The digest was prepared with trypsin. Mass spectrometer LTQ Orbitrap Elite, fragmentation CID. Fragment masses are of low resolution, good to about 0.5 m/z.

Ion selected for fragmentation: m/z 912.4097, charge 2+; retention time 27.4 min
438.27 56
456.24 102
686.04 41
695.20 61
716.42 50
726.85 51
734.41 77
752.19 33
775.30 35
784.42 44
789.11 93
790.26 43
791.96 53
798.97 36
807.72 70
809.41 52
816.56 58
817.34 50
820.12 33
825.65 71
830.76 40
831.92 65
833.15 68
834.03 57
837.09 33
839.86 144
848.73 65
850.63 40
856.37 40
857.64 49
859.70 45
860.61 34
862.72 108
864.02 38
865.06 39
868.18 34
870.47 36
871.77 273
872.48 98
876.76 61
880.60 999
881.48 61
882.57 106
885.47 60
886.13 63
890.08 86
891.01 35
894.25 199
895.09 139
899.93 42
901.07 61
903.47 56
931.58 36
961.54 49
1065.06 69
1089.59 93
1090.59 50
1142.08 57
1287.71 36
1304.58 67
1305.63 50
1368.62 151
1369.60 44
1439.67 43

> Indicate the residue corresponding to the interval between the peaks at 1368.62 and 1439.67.
Spacing 71.05 -> alanine (A), residue mass 71.04.

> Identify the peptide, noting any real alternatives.
(ac)-AEEM(ox)SEKQVYDAHTK
Assignment confidence: 99%

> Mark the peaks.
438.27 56 y(4)-H2O
456.24 102 y(4)
686.04 41 ?
695.20 61 ?
716.42 50 y(6)-H2O
726.85 51 y(12)^2+
734.41 77 y(6)
752.19 33 ?
775.30 35 ?
784.42 44 ?
789.11 93 b(13)^2+
790.26 43 ?
791.96 53 ?
798.97 36 ?
807.72 70 ?
809.41 52 ?
816.56 58 ?
817.34 50 ?
820.12 33 ?
825.65 71 ?
830.76 40 ?
831.92 65 ?
833.15 68 ?
834.03 57 ?
837.09 33 ?
839.86 144 b(14)^2+
848.73 65 ?
850.63 40 ?
856.37 40 ?
857.64 49 ?
859.70 45 ?
860.61 34 ?
862.72 108 ?
864.02 38 ?
865.06 39 ?
868.18 34 ?
870.47 36 ?
871.77 273 ?
872.48 98 ?
876.76 61 ?
880.60 999 ?
881.48 61 ?
882.57 106 ?
885.47 60 ?
886.13 63 ?
890.08 86 ?
891.01 35 ?
894.25 199 ?
895.09 139 ?
899.93 42 ?
901.07 61 ?
903.47 56 p-H2O^2+
931.58 36 ?
961.54 49 y(8)
1065.06 69 ?
1089.59 93 y(9)
1090.59 50 ?
1142.08 57 ?
1287.71 36 y(11)-H2O
1304.58 67 ?
1305.63 50 ?
1368.62 151 b(11)
1369.60 44 b(11) 13C
1439.67 43 b(12)

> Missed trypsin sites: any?
The missed-cleavage count is 1, with no cut after K7.

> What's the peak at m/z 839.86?
m/z 839.86 is identified as b(14)^2+, representing the first 14 residues (AEEMSEKQVYDAHT), charge 2+.

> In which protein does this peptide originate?
Caveolin-1 (CAV1, P33724), residues 33 to 47.